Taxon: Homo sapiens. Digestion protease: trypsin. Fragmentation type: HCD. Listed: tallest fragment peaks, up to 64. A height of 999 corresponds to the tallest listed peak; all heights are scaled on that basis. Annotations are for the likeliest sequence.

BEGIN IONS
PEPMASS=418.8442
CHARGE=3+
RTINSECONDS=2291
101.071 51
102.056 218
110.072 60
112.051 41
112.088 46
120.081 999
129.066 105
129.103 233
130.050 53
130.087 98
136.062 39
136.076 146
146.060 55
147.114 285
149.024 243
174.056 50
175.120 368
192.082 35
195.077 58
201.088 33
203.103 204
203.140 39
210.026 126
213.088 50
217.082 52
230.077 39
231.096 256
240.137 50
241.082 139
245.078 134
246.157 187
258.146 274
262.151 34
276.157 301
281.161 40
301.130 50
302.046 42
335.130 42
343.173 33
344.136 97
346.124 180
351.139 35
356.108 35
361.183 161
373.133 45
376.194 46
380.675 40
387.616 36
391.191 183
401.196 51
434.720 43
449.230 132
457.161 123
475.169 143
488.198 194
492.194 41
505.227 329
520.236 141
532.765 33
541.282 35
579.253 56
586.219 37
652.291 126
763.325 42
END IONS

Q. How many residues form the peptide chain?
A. Length: 10 residues.

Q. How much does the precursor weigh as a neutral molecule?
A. It comes to 1253.511 Da, via (m/z − 1.00728) × 3.

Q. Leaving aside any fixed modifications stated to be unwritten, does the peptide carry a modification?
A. No.

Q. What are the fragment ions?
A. 147.114: y1+, 276.157: y2+, 505.227: y4+, 652.291: y5+, 231.096: b2+, 346.124: b3+, 475.169: b4+, 129.103: y1-H2O+, 130.087: y1-NH3+, 258.146: y2-H2O+, 488.198: y4-NH3+, 763.325: y6-NH3+, 213.088: b2-H2O+, 457.161: b4-H2O+, 203.103: a2+, 217.082: internal ED-CO, 230.077: internal ND, 245.078: internal ED, 101.071: immonium Q, 102.056: immonium E, 120.081: immonium F

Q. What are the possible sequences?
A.
#1 TEDEQFNDEK | very strong